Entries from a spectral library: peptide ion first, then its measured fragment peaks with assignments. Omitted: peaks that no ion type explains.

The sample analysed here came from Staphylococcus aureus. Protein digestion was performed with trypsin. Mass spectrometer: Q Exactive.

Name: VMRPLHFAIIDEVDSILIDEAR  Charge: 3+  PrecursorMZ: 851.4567
(120.081,2%) "F immonium"
(175.119,1%) "y1"
(191.117,1%) "int(FA-28)"
(219.113,1%) "int(FA)"
(229.118,2%) "int(ID)"
(246.156,4%) "y2"
(316.150,2%) "int(DSI)"
(342.203,3%) "int(IID)"
(344.145,1%) "int(DEV)"
(375.198,9%) "y3"
(387.217,5%) "b3"
(429.198,1%) "int(IDEA)"
(490.226,10%) "y4"
(569.357,1%) "a5"
(597.354,11%) "b5"
(603.309,18%) "y5"
(706.416,12%) "a6"
(716.393,39%) "y6"
(734.412,35%) "b6"
(752.908,2%) "b13-17^2+"
(829.477,12%) "y7"
(845.786,3%) "prec-17^3+"
(853.486,5%) "a7"
(881.480,38%) "b7"
(916.508,27%) "y8"
(924.523,7%) "a8"
(952.518,100%) "b8"
(1031.536,58%) "y9"
(1037.607,18%) "a9"
(1065.601,36%) "b9"
(1130.604,20%) "y10"
(1150.692,3%) "a10"
(1178.686,10%) "b10"
(1241.635,2%) "y11-18"
(1259.647,16%) "y11"
(1293.712,32%) "b11"
(1356.669,2%) "y12-18"
(1374.674,38%) "y12"
(1394.758,8%) "a12"
(1422.754,41%) "b12"
(1470.742,2%) "y13-17"
(1487.758,21%) "y13"
(1493.829,4%) "a13"
(1521.821,10%) "b13"
(1582.820,2%) "y14-18"
(1600.841,4%) "y14"
(1636.849,15%) "b14"
(1671.881,4%) "y15"
(1705.860,13%) "b15-18"
(1723.878,12%) "b15"
(1818.949,6%) "y16"
(1836.965,4%) "b16"
(1950.060,3%) "b17"
Probability: 0.99

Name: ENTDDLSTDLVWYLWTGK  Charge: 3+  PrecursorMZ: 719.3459
(136.075,18%) "Y immonium"
(147.112,13%) "y1"
(159.091,45%) "W immonium"
(201.122,8%) "int(LS)"
(204.134,21%) "y2"
(217.082,10%) "int(TD)"
(305.181,29%) "y3"
(322.154,15%) "int(WY-28)"
(350.149,11%) "int(WY)"
(442.155,13%) "b4-18"
(463.232,13%) "int(WYL)"
(491.262,59%) "y4"
(557.180,22%) "b5-18"
(575.194,13%) "b5"
(604.346,50%) "y5"
(670.268,14%) "b6-18"
(767.407,53%) "y6"
(953.484,100%) "y7"
(973.368,16%) "b9-18"
(991.381,35%) "b9"
(1052.560,23%) "y8"
(1185.520,14%) "b11-18"
Probability: 0.99